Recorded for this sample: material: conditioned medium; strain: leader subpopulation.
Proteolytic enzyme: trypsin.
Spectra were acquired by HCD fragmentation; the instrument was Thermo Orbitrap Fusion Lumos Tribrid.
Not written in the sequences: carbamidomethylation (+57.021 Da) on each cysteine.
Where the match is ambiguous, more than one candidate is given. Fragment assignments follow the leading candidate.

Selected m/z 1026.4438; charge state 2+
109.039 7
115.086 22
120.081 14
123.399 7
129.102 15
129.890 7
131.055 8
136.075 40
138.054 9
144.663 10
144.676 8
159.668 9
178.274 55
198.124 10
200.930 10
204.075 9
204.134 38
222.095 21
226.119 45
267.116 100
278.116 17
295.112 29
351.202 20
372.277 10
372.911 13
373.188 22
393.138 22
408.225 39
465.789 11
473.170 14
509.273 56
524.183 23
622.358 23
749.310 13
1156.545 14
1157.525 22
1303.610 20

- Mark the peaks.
  * 204.134 = y2+ +GK
* 351.202 = y3+ +F
* 408.225 = y4+ +G
* 509.273 = y5+ +T
* 622.358 = y6+ +I
* 1156.545 = y11+
* 1303.610 = y12+ +F
* 295.112 = b2+ +MY
* 524.183 = b4+ +ND
* 129.102 = y1-H2O+
* 267.116 = a2+
* 198.124 = int PQ-CO
* 226.119 = int PQ
* 278.116 = int YN
* 373.188 = int PQF
* 120.081 = immonium F
* 136.075 = immonium Y

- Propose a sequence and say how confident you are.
  MYNDPQFGTSCEITGFGK
ID confidence: confident

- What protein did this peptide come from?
  Urokinase-type plasminogen activator (PLAU, P00749), residues 303 to 320.